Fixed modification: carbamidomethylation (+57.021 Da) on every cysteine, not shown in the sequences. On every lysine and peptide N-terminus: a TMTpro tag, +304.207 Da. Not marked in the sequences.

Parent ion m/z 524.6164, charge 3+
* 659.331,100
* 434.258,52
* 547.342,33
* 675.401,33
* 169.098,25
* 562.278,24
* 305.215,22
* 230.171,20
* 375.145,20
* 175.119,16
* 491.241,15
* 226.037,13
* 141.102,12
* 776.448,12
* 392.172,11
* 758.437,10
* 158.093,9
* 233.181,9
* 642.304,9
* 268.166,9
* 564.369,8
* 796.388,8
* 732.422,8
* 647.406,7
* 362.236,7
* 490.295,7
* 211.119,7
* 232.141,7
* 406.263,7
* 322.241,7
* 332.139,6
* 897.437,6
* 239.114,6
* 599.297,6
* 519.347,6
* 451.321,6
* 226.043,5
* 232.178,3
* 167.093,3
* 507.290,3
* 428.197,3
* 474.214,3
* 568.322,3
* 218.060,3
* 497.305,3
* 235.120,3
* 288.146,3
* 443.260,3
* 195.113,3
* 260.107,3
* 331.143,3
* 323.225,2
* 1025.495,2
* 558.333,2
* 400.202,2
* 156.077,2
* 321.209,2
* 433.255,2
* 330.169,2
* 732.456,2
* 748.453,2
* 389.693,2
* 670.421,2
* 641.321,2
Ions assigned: internal PA-CO (141.102), y1-NH3 (158.093), internal PA (169.098), y1 (175.119), internal TH-CO (211.119), internal CG (218.060), y2 (232.141), internal HP (235.120), internal TH (239.114), internal VC (260.107), internal PAV (268.166), tag ion (305.215), y6++ (330.169), internal AVC (331.143), y3-NH3 (375.145), y3 (392.172), a1 (406.263), internal PAVC (428.197), b1 (434.258), y4-NH3 (474.214), y4 (491.241), a2 (519.347), b2 (547.342), y5 (562.278), y6-NH3 (642.304), a3 (647.406), y6 (659.331), b3 (675.401), a4 (748.453), b4-H2O (758.437), b4 (776.448), y7 (796.388), y8 (897.437), y9 (1025.495)
Top hit: ELQTHPAVCGR (prob. 0.99)
Modified residues: only the fixed ones | Formula: C60[13C]7H111N19[15N]2O20S | Theoretical neutral mass: 1570.8211 Da | Precursor mass error: +4.0 ppm | Explained intensity: 77% | Bond coverage: 10 of 10 | Order taken from the database: none

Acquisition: The origin of the sample is Rattus norvegicus. Sample conditions: material: whole brain. Enzymatic digestion was performed using trypsin. MS/MS on Orbitrap Fusion, fragmentation by HCD.